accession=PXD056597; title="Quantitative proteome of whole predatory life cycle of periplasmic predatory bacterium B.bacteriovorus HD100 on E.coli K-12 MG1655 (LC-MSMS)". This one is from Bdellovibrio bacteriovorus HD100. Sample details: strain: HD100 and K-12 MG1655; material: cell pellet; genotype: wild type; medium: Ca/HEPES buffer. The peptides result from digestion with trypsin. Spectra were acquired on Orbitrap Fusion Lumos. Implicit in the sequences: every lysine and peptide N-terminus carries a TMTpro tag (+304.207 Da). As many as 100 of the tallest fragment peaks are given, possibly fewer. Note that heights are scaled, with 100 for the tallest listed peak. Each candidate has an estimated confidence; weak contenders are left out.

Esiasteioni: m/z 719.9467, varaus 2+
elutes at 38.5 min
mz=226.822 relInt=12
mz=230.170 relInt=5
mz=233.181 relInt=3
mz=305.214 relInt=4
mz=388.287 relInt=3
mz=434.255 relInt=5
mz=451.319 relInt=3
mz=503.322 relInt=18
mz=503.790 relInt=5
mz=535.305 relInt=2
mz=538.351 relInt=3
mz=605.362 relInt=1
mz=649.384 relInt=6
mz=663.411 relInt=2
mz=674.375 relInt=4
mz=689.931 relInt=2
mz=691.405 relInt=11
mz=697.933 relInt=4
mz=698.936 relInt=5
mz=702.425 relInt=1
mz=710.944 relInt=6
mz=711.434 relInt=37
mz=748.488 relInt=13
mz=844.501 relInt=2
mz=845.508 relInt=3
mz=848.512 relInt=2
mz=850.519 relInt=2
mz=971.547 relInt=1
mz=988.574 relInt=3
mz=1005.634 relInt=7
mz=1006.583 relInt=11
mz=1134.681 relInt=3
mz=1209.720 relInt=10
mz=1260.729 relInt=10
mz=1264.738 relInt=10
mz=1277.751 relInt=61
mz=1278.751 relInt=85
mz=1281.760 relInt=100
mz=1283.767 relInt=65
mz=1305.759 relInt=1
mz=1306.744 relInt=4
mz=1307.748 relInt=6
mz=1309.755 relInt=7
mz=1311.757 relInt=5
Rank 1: ETRPLSK
Conf.: near certain
Mods: only the fixed ones; Calculated mass: 1437.8801 Da; Precursor mass error: -0.8 ppm; Order not fixed by the main ion series: P4-L5
Identified fragments: 451.319 = y1 +K, 538.351 = y2 +S, 748.488 = y4 +PL, 1005.634 = y6 +TR, 503.322 = y6(2+), 434.255 = b1 +E, 535.305 = b2 +T, 691.405 = b3 +R, 988.574 = b6 +PLS, 674.375 = b3-NH3, 971.547 = b6-NH3, 663.411 = a3, 710.944 = prec-H2O(2+), 711.434 = prec-NH3(2+), 305.214 = cleaved tag